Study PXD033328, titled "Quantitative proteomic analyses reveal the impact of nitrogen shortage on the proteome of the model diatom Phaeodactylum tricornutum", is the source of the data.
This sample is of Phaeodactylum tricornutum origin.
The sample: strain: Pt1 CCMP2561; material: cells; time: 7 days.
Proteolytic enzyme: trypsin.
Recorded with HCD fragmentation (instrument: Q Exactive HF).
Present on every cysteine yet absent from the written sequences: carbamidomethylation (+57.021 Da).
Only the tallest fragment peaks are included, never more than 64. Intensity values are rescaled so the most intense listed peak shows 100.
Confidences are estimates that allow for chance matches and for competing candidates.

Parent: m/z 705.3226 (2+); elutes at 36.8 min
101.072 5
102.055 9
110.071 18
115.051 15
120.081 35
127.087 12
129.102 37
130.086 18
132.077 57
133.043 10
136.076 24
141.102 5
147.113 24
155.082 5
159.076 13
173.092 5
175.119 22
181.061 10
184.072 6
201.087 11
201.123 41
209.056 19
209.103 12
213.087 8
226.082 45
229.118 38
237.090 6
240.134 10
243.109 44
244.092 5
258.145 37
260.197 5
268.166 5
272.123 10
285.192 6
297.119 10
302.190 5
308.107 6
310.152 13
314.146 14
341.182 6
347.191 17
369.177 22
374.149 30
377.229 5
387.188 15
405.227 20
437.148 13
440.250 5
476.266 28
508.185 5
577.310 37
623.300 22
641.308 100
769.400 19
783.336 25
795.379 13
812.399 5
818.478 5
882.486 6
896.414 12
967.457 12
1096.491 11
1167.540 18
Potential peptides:
1. NQAEALCFEAEK 99%
PTMs: only the fixed ones
Formula: C59H92N16O22S
Calculated mass: 1408.6293 Da
Explained intensity: 38%
What each peak is: 147.113 y1 | 347.191 y3 | 623.300 y5 | 783.336 y6 | 896.414 y7 | 967.457 y8 | 1096.491 y9 | 1167.540 y10 | 243.109 b2 | 314.146 b3 | 129.102 y1-H2O | 130.086 y1-NH3 | 258.145 y2-H2O | 226.082 b2-NH3 | 297.119 b3-NH3 | 272.123 internal-AEA | 437.148 internal-CFE | 508.185 internal-CFEA | 101.072 Q immonium | 102.055 E immonium | 120.081 F immonium | 133.043 C(cam) immonium